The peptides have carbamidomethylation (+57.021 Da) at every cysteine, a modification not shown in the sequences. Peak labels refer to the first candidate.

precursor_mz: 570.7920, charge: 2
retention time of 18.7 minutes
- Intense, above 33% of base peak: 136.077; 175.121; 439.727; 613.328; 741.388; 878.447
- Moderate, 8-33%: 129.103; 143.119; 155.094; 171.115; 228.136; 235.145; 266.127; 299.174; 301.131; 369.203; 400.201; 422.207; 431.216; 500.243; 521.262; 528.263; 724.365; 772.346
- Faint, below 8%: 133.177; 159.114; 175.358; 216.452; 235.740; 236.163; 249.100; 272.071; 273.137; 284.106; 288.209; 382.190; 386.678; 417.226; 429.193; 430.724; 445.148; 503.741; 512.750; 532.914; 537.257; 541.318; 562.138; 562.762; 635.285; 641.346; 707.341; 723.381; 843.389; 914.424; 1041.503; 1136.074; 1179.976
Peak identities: 136.077 immonium Y | 175.121 y1 | 235.145 a2 | 266.127 internal HQ | 273.137 internal YH-CO | 301.131 internal YH | 369.203 y3 | 382.190 b3-H2O | 400.201 b3 | 429.193 internal YHQ | 431.216 y7-NH3++ | 439.727 y7++ | 500.243 y4 | 512.750 y8-NH3++ | 521.262 y8++ | 528.263 b4 | 613.328 y5 | 641.346 b5 | 724.365 y6-NH3 | 741.388 y6 | 878.447 y7 | 1041.503 y8
Possible sequences:
* VYHQLMGHR, very strong
Mods: none
Calculated mass: 1139.5658 Da
Backbone bonds with an ion: 7 of 8
Precursor neutral mass: 1139.569 Da

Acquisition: The peptides result from digestion with trypsin. Which instrument and fragmentation? Orbitrap Exploris 480 and HCD.